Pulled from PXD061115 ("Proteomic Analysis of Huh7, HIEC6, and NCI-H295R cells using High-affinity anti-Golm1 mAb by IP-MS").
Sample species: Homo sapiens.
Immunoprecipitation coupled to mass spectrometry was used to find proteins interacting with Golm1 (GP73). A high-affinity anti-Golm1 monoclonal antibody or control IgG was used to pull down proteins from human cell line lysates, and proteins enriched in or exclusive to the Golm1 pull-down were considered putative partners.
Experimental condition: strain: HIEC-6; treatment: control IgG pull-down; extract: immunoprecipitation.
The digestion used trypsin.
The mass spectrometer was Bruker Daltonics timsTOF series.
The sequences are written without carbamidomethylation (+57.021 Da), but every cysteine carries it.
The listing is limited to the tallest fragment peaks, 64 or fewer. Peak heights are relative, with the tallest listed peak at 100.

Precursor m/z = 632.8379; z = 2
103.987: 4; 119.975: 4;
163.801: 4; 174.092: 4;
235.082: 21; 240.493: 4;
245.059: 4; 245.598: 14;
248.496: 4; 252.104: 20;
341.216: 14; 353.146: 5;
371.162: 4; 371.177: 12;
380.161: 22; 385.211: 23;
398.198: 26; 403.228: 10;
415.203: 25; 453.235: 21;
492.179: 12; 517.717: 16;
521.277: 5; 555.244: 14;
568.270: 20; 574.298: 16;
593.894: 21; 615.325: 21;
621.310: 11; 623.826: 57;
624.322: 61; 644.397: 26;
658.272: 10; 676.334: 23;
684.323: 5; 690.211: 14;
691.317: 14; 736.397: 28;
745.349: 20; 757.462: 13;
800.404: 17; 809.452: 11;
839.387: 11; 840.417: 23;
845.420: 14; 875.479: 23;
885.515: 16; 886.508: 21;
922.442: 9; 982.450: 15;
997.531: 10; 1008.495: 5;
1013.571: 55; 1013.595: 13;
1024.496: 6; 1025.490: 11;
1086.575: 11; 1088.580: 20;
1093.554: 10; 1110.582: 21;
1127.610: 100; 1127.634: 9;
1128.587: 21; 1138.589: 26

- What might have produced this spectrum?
  HNQQLIQEVR, 0.99

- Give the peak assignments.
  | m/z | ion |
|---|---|
| 235.082 | b2-NH3 |
| 252.104 | b2 |
| 380.161 | b3 |
| 403.228 | y3 |
| 621.310 | b5 |
| 623.826 | parent-H2O++ |
| 624.322 | parent-NH3++ |
| 757.462 | y6 |
| 845.420 | b7-NH3 |
| 885.515 | y7 |
| 1013.571 | y8 |
| 1110.582 | y9-NH3 |
| 1127.610 | y9 |

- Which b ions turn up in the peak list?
  b2, b3 and b5.

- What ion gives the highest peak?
  At m/z 1127.610: y9, corresponding to the last 9 residues (NQQLIQEVR), charge 1+.